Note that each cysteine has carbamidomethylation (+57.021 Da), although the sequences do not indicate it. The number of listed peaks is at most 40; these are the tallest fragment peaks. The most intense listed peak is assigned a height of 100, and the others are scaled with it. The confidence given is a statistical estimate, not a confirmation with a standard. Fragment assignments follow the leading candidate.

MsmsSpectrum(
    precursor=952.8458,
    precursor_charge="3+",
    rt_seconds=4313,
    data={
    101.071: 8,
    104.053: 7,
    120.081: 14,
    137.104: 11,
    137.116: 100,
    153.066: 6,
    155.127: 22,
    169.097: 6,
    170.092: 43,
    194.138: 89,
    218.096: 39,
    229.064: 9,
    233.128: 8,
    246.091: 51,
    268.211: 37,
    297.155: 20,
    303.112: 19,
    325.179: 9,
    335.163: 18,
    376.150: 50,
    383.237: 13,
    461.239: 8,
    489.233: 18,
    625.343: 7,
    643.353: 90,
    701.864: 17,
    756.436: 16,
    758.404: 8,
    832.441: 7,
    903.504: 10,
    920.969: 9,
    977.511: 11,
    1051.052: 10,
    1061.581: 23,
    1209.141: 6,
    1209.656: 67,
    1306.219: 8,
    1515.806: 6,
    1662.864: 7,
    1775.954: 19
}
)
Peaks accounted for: 101.071 [imm(Q)], 104.053 [imm(M)], 120.081 [imm(F)], 137.116 [y1-H2O], 155.127 [y1], 169.097 [internal PA], 194.138 [internal GK[Label:13C(6)15N(2)]], 218.096 [a2], 229.064 [b2-NH3], 246.091 [b2], 268.211 [y2], 297.155 [internal PAQ], 303.112 [b3], 325.179 [internal MGK[Label:13C(6)15N(2)]], 376.150 [internal PYD], 383.237 [y3], 461.239 [internal EALF], 489.233 [internal LPYD], 625.343 [y5-H2O], 643.353 [y5], 756.436 [y6], 903.504 [y7], 920.969 [b17 2+], 977.511 [b18 2+], 1051.052 [b19 2+], 1061.581 [y18 2+], 1209.656 [y21 2+], 1306.219 [y23 2+]
Possible identities:
* NMGK[Label:13C(6)15N(2)]PAQPALSR[Label:13C(6)15N(4)]EELEALFLPYDLK[Label:13C(6)15N(2)] (fairly high, 90%)
Modified residues: a heavy SILAC label on K4, a heavy SILAC label on R12 and a heavy SILAC label on K25
Monoisotopic mass: 2855.5102 Da
Precursor mass error: +1.9 ppm
Bond coverage: 11 of 24
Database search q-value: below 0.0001
Source protein: RNA cytidine acetyltransferase (NAT10, Q9H0A0)
Location: 799-823
Observed mass: 2855.516 Da

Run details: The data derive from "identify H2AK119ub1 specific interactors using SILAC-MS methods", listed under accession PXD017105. The material is from Homo sapiens. Sample details: strain: HEK293T; material: nuclear extract pull-down; extract: mononucleosome pull-down, in-gel digest; bait: H2AK119ub1 mononucleosome and unmodified H2A mononucleosome mixed. enzyme=trypsin. Mass spectrometer: Q Exactive. Fragmentation method: HCD.